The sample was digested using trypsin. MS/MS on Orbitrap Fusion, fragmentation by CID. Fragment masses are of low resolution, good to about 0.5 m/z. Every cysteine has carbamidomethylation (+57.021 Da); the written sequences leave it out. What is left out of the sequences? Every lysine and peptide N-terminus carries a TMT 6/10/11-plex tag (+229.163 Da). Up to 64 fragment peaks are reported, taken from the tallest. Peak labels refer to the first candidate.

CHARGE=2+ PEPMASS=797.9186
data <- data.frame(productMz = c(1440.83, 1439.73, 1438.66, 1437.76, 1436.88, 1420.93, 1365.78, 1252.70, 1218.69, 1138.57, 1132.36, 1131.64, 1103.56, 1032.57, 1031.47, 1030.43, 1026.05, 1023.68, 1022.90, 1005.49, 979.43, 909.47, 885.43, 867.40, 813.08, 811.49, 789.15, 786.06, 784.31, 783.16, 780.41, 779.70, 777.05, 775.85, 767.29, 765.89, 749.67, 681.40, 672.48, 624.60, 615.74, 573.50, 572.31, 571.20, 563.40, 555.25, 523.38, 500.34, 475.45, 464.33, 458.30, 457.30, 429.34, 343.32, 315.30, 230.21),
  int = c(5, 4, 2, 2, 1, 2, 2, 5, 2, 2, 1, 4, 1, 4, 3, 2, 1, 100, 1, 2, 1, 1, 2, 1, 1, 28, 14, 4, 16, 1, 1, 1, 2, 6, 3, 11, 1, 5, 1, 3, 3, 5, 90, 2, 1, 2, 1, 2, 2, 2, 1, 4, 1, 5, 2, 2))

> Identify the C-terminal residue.
Arginine, written R.

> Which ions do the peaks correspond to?
464.33: y4, 811.49: y7, 1023.68: y9, 1252.70: y11, 343.32: b1, 457.30: b2, 572.31: b3, 784.31: b5, 1032.57: b7, 1131.64: b8, 1005.49: y9-H2O, 767.29: b5-NH3, 315.30: a1, 789.15: parent-H2O^2+, 458.30: b2 isotope, 573.50: b3 isotope

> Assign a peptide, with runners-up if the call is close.
LNDPDTFVSTTR (secure, 99%)

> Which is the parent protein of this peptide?
RNA-binding protein 28 (PAPYR_408, A0ABQ8UX37), residues 205 to 216.

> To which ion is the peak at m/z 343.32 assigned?
Assignment for m/z 343.32: b1, i.e. the first residue (L), charge 1+.

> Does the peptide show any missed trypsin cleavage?
None.

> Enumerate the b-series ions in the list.
b1, b2, b3, b5, b7 and b8.